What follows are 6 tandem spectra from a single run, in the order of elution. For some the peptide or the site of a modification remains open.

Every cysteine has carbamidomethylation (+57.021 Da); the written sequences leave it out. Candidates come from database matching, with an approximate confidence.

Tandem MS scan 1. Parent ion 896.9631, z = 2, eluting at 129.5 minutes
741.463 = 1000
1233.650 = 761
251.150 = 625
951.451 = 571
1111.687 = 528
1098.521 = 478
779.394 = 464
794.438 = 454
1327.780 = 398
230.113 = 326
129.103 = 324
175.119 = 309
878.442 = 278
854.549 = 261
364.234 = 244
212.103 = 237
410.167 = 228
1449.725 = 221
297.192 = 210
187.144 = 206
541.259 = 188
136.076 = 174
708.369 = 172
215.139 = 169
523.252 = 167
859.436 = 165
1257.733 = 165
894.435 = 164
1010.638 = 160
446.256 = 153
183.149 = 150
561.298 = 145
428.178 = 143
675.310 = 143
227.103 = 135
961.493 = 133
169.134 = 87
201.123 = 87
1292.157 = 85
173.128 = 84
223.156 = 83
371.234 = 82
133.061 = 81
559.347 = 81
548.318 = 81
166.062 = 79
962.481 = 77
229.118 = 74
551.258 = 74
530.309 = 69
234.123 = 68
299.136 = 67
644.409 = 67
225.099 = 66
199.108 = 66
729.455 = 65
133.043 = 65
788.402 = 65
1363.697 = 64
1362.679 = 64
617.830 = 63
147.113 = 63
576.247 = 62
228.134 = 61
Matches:
- AGTLSEPFEMAVLAIDK isolated at M+1 (near certain)
Marked peaks:
741.463 = 1000 unknown
1233.650 = 761 y11
251.150 = 625 unknown
951.451 = 571 unknown
1111.687 = 528 unknown
1098.521 = 478 unknown
779.394 = 464 unknown
794.438 = 454 unknown
1327.780 = 398 unknown
230.113 = 326 b3
129.103 = 324 y1-18
175.119 = 309 unknown
878.442 = 278 unknown
854.549 = 261 unknown
364.234 = 244 unknown
212.103 = 237 b3-18
410.167 = 228 unknown
1449.725 = 221 y13
297.192 = 210 unknown
187.144 = 206 unknown
541.259 = 188 b6-18
136.076 = 174 unknown
708.369 = 172 unknown
215.139 = 169 unknown
523.252 = 167 unknown
859.436 = 165 unknown
1257.733 = 165 unknown
894.435 = 164 unknown
1010.638 = 160 unknown
446.256 = 153 y4
183.149 = 150 unknown
561.298 = 145 unknown
428.178 = 143 unknown
675.310 = 143 unknown
227.103 = 135 unknown
961.493 = 133 unknown
169.134 = 87 unknown
201.123 = 87 unknown
1292.157 = 85 unknown
173.128 = 84 unknown
223.156 = 83 unknown
371.234 = 82 unknown
133.061 = 81 unknown
559.347 = 81 y5
548.318 = 81 unknown
166.062 = 79 unknown
962.481 = 77 unknown
229.118 = 74 unknown
551.258 = 74 unknown
530.309 = 69 unknown
234.123 = 68 unknown
299.136 = 67 unknown
644.409 = 67 unknown
225.099 = 66 unknown
199.108 = 66 unknown
729.455 = 65 y7
133.043 = 65 unknown
788.402 = 65 unknown
1363.697 = 64 unknown
1362.679 = 64 y12
617.830 = 63 unknown
147.113 = 63 y1
576.247 = 62 unknown
228.134 = 61 unknown

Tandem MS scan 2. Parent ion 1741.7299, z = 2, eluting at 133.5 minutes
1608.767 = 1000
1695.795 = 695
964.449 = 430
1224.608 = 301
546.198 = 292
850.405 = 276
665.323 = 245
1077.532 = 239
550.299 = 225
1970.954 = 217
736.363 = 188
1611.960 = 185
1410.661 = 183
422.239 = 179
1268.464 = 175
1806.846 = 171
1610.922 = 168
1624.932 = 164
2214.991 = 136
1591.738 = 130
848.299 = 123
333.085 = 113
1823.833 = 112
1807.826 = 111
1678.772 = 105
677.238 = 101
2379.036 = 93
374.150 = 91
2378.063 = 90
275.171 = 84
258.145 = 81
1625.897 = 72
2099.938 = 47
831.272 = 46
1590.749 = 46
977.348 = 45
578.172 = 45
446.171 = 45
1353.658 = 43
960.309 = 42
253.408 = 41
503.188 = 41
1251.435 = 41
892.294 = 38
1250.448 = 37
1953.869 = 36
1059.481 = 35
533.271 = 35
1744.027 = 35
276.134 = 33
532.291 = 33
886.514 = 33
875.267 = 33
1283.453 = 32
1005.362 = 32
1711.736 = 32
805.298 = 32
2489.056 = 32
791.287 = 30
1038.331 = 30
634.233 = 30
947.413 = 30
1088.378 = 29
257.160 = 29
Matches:
- (+43.01)-GLCGDMNGEQYDEFQSPTGEFLNNADQFQK (toss-up)
Marked peaks:
1608.767 = 1000 y14
1695.795 = 695 y15
964.449 = 430 y8
1224.608 = 301 y10
546.198 = 292 b5
850.405 = 276 y7
665.323 = 245 y5
1077.532 = 239 y9
550.299 = 225 y4
1970.954 = 217 unknown
736.363 = 188 y6
1611.960 = 185 unknown
1410.661 = 183 y12
422.239 = 179 y3
1268.464 = 175 b11
1806.846 = 171 y16-17
1610.922 = 168 unknown
1624.932 = 164 unknown
2214.991 = 136 y19
1591.738 = 130 y14-17
848.299 = 123 b8
333.085 = 113 internal-CGD
1823.833 = 112 y16
1807.826 = 111 unknown
1678.772 = 105 y15-17
677.238 = 101 b6
2379.036 = 93 unknown
374.150 = 91 b3
2378.063 = 90 y20
275.171 = 84 y2
258.145 = 81 y2-17
1625.897 = 72 unknown
2099.938 = 47 y18
831.272 = 46 b8-17
1590.749 = 46 y14-18
977.348 = 45 b9
578.172 = 45 unknown
446.171 = 45 internal-LCGD
1353.658 = 43 y11
960.309 = 42 b9-17
253.408 = 41 unknown
503.188 = 41 unknown
1251.435 = 41 b11-17
892.294 = 38 unknown
1250.448 = 37 b11-18
1953.869 = 36 unknown
1059.481 = 35 unknown
533.271 = 35 y4-17
1744.027 = 35 unknown
276.134 = 33 internal-FQ
532.291 = 33 y4-18
886.514 = 33 unknown
875.267 = 33 unknown
1283.453 = 32 unknown
1005.362 = 32 unknown
1711.736 = 32 unknown
805.298 = 32 unknown
2489.056 = 32 y21-17
791.287 = 30 b7
1038.331 = 30 unknown
634.233 = 30 unknown
947.413 = 30 y8-17
1088.378 = 29 b10-17
257.160 = 29 y2-18

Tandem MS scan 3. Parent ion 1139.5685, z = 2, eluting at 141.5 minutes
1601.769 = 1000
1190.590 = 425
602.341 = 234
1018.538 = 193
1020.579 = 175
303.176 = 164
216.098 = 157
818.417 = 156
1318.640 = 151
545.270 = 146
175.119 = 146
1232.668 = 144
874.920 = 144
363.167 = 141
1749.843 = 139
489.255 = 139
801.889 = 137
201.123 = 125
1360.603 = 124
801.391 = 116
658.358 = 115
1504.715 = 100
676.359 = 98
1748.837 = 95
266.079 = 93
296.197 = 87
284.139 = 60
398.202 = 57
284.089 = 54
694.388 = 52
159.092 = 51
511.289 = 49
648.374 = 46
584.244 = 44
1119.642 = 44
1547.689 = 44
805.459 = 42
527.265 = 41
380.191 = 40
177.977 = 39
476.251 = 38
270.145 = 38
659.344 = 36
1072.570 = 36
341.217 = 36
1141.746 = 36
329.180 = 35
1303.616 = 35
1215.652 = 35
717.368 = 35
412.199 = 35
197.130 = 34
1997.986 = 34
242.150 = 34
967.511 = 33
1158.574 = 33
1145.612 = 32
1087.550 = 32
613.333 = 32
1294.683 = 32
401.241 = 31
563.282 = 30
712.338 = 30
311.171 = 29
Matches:
- LSLSQFPWQGDSITDLWQR isolated at M+1 (near certain)
Marked peaks:
1601.769 = 1000 y13
1190.590 = 425 y10
602.341 = 234 y4
1018.538 = 193 y8
1020.579 = 175 unknown
303.176 = 164 y2
216.098 = 157 internal-SQ
818.417 = 156 y6
1318.640 = 151 y11
545.270 = 146 unknown
175.119 = 146 y1
1232.668 = 144 unknown
874.920 = 144 y14^2
363.167 = 141 internal-SQF
1749.843 = 139 y14 iso1
489.255 = 139 y3
801.889 = 137 y13^2 iso1
201.123 = 125 b2
1360.603 = 124 unknown
801.391 = 116 y13^2
658.358 = 115 b6-18
1504.715 = 100 y12
676.359 = 98 b6
1748.837 = 95 y14
266.079 = 93 unknown
296.197 = 87 b3-18
284.139 = 60 internal-PW
398.202 = 57 unknown
284.089 = 54 unknown
694.388 = 52 unknown
159.092 = 51 immonium W
511.289 = 49 b5-18
648.374 = 46 a6
584.244 = 44 internal-PWQGD
1119.642 = 44 unknown
1547.689 = 44 unknown
805.459 = 42 unknown
527.265 = 41 unknown
380.191 = 40 unknown
177.977 = 39 unknown
476.251 = 38 internal-LSQF
270.145 = 38 unknown
659.344 = 36 b6-17
1072.570 = 36 unknown
341.217 = 36 unknown
1141.746 = 36 unknown
329.180 = 35 internal-LSQ
1303.616 = 35 unknown
1215.652 = 35 unknown
717.368 = 35 y5
412.199 = 35 internal-PWQ
197.130 = 34 unknown
1997.986 = 34 unknown
242.150 = 34 unknown
967.511 = 33 unknown
1158.574 = 33 unknown
1145.612 = 32 unknown
1087.550 = 32 b9
613.333 = 32 unknown
1294.683 = 32 unknown
401.241 = 31 b4
563.282 = 30 unknown
712.338 = 30 unknown
311.171 = 29 internal-LSQ-18

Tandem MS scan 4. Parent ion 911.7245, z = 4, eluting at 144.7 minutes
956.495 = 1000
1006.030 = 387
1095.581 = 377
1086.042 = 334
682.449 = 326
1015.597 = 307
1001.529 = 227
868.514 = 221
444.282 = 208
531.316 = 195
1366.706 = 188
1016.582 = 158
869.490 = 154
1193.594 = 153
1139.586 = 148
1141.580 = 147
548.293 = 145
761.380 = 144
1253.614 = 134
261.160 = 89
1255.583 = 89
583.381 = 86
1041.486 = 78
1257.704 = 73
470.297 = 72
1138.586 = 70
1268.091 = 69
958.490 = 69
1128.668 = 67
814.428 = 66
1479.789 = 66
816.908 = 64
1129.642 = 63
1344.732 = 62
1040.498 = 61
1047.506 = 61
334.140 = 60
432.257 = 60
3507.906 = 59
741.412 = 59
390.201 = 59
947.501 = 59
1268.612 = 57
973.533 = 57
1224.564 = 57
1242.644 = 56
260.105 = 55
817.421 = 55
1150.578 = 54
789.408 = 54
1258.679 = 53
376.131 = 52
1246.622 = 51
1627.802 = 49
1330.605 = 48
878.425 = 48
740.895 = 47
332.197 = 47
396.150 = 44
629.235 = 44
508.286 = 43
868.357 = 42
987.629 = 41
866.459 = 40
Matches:
- LLDKLVGEFLESQCVSPTFIIDHPEIMSPLSK isolated at M+1 (near certain)
Marked peaks:
956.495 = 1000 y17^2
1006.030 = 387 y18^2
1095.581 = 377 unknown
1086.042 = 334 y19^2
682.449 = 326 b6
1015.597 = 307 b9
1001.529 = 227 y9
868.514 = 221 b8
444.282 = 208 y4
531.316 = 195 y5
1366.706 = 188 y12
1016.582 = 158 unknown
869.490 = 154 unknown
1193.594 = 153 y21^2
1139.586 = 148 y30^3
1141.580 = 147 y20-17^2
548.293 = 145 unknown
761.380 = 144 unknown
1253.614 = 134 y11
261.160 = 89 internal-FL
1255.583 = 89 unknown
583.381 = 86 b5
1041.486 = 78 unknown
1257.704 = 73 b11
470.297 = 72 b4
1138.586 = 70 y10
1268.091 = 69 unknown
958.490 = 69 b17^2
1128.668 = 67 b10
814.428 = 66 unknown
1479.789 = 66 y13
816.908 = 64 b14^2
1129.642 = 63 unknown
1344.732 = 62 b12
1040.498 = 61 unknown
1047.506 = 61 unknown
334.140 = 60 internal-GEF
432.257 = 60 unknown
3507.906 = 59 unknown
741.412 = 59 unknown
390.201 = 59 internal-EFL
947.501 = 59 y17-18^2
1268.612 = 57 unknown
973.533 = 57 unknown
1224.564 = 57 unknown
1242.644 = 56 unknown
260.105 = 55 internal-CV
817.421 = 55 unknown
1150.578 = 54 unknown
789.408 = 54 unknown
1258.679 = 53 unknown
376.131 = 52 internal-SQC
1246.622 = 51 unknown
1627.802 = 49 unknown
1330.605 = 48 unknown
878.425 = 48 unknown
740.895 = 47 unknown
332.197 = 47 unknown
396.150 = 44 unknown
629.235 = 44 unknown
508.286 = 43 b9^2
868.357 = 42 unknown
987.629 = 41 unknown
866.459 = 40 b15^2

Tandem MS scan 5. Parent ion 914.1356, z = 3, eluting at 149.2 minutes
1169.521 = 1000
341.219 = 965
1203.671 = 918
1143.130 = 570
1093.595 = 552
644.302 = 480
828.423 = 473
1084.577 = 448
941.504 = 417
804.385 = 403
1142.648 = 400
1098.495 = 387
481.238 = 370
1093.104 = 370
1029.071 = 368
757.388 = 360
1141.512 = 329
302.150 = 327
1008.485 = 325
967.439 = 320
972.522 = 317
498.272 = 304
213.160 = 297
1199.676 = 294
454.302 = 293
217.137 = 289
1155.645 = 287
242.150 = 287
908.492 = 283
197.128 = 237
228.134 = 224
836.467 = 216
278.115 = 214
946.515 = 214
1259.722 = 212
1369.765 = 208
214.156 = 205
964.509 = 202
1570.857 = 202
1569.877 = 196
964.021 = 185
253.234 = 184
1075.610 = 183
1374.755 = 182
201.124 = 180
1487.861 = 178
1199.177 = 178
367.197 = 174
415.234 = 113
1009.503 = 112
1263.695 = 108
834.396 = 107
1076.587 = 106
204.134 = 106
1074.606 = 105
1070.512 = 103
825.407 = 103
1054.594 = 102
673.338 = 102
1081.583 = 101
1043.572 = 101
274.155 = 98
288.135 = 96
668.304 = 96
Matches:
- RMGTNLMYMAPGFITLIAIYNYGK isolated at M+2 (near certain)
Marked peaks:
1169.521 = 1000 b10
341.219 = 965 unknown
1203.671 = 918 unknown
1143.130 = 570 unknown
1093.595 = 552 unknown
644.302 = 480 y5
828.423 = 473 y7
1084.577 = 448 unknown
941.504 = 417 y8
804.385 = 403 b7
1142.648 = 400 unknown
1098.495 = 387 b9
481.238 = 370 y4
1093.104 = 370 unknown
1029.071 = 368 unknown
757.388 = 360 y6
1141.512 = 329 unknown
302.150 = 327 internal-PGF
1008.485 = 325 unknown
967.439 = 320 b8
972.522 = 317 unknown
498.272 = 304 unknown
213.160 = 297 unknown
1199.676 = 294 unknown
454.302 = 293 unknown
217.137 = 289 unknown
1155.645 = 287 y10
242.150 = 287 unknown
908.492 = 283 unknown
197.128 = 237 unknown
228.134 = 224 unknown
836.467 = 216 unknown
278.115 = 214 unknown
946.515 = 214 unknown
1259.722 = 212 unknown
1369.765 = 208 unknown
214.156 = 205 unknown
964.509 = 202 unknown
1570.857 = 202 unknown
1569.877 = 196 y14
964.021 = 185 unknown
253.234 = 184 unknown
1075.610 = 183 unknown
1374.755 = 182 unknown
201.124 = 180 unknown
1487.861 = 178 unknown
1199.177 = 178 unknown
367.197 = 174 y3
415.234 = 113 internal-PGFI
1009.503 = 112 unknown
1263.695 = 108 unknown
834.396 = 107 b15-17^2
1076.587 = 106 unknown
204.134 = 106 y2
1074.606 = 105 unknown
1070.512 = 103 unknown
825.407 = 103 unknown
1054.594 = 102 y9
673.338 = 102 b6
1081.583 = 101 unknown
1043.572 = 101 unknown
274.155 = 98 unknown
288.135 = 96 unknown
668.304 = 96 unknown

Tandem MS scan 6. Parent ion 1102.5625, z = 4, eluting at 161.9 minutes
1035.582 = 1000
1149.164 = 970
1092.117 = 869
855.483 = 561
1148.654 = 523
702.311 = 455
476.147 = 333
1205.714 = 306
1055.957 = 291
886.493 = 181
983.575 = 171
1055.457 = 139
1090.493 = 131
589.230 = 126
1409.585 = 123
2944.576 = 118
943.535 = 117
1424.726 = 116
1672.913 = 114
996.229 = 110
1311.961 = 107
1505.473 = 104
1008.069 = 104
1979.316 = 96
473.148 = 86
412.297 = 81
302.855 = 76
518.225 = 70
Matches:
- ILCGEEPYQENDFADTNIILGQIVDYAAAVVKPHSLFVR isolated at M+2 (toss-up)
Marked peaks:
1035.582 = 1000 y19^2
1149.164 = 970 y21^2 iso1
1092.117 = 869 y20^2
855.483 = 561 y7
1148.654 = 523 y21^2
702.311 = 455 b6
476.147 = 333 unknown
1205.714 = 306 unknown
1055.957 = 291 unknown
886.493 = 181 y16^2
983.575 = 171 y8
1055.457 = 139 unknown
1090.493 = 131 b9
589.230 = 126 unknown
1409.585 = 123 unknown
2944.576 = 118 unknown
943.535 = 117 unknown
1424.726 = 116 unknown
1672.913 = 114 y15
996.229 = 110 unknown
1311.961 = 107 unknown
1505.473 = 104 unknown
1008.069 = 104 unknown
1979.316 = 96 unknown
473.148 = 86 unknown
412.297 = 81 unknown
302.855 = 76 unknown
518.225 = 70 internal-EPYQ

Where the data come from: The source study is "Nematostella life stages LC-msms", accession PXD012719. The sample analysed here came from Nematostella vectensis. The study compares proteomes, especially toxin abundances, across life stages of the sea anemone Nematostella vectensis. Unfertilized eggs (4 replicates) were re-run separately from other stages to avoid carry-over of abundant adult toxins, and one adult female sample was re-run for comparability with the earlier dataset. Digestion: trypsin. Instrument = Q Exactive; fragmentation = HCD.